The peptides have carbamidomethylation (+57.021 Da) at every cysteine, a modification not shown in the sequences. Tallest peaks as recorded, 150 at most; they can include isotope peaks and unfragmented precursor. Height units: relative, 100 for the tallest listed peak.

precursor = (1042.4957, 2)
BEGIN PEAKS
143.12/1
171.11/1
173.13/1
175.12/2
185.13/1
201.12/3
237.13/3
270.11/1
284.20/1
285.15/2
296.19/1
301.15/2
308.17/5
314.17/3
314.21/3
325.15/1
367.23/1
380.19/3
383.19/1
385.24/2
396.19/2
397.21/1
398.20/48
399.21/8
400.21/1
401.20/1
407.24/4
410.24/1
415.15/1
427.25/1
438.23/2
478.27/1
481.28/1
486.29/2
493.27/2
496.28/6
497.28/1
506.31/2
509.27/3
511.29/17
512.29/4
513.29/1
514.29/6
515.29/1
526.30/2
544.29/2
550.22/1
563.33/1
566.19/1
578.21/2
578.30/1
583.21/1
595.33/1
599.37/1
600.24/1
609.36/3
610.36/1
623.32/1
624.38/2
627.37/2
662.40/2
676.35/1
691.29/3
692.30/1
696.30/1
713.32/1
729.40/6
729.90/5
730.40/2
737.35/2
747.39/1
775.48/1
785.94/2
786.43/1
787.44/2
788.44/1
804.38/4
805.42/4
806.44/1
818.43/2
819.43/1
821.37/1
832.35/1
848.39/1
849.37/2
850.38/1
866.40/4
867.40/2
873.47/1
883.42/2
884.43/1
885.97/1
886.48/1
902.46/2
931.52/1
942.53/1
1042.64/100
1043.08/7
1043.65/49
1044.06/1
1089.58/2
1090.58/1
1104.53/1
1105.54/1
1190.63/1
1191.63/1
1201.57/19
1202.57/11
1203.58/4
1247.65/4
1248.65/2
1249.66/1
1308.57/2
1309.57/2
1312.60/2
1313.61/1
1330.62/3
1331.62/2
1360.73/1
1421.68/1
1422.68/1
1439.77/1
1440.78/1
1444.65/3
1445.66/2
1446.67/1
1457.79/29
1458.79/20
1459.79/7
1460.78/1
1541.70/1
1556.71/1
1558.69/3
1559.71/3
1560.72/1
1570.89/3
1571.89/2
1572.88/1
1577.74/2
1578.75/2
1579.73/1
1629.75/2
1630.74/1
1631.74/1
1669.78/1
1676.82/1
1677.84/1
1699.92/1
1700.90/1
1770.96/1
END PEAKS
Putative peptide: GLLGNANNEPSDDYILPN[-17.0265]GK
Estimated confidence: leaning, 70%
Lower-ranked matches: something unlisted [doubtful, 30%]
Neutral mass: 2082.977 Da
Ions assigned: 143.12 a2, 171.11 b2, 284.20 b3, 285.15 internal-LGN, 301.15 y3, 380.19 y4-18, 398.20 y4, 399.21 y4 M+1, 400.21 y4 M+2, 415.15 internal-PSDD, 438.23 b5-17, 509.27 b6-17, 511.29 y5, 512.29 y5 M+1, 513.29 y5 M+2, 526.30 b6, 578.21 internal-PSDDY, 623.32 b7-17, 624.38 y6, 691.29 internal-PSDDYI, 737.35 b8-17, 787.44 y7, 788.44 y7 M+1, 866.40 b9-17, 883.42 b9, 884.43 b9 M+1, 902.46 y8, 1104.53 y10, 1105.54 y10 M+1, 1201.57 y11, 1202.57 y11 M+1, 1203.58 y11 M+2, 1312.60 y12-18, 1313.61 y12-18 M+1, 1330.62 y12, 1331.62 y12 M+1, 1444.65 y13, 1445.66 y13 M+1, 1446.67 y13 M+2, 1541.70 y14-17, 1556.71 b15-17, 1558.69 y14, 1629.75 y15, 1669.78 b16-17

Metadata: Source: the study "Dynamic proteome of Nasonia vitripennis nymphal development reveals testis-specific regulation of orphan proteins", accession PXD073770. Derived from Nasonia vitripennis. Proteins were proteolysed with trypsin. Run on Q Exactive HF.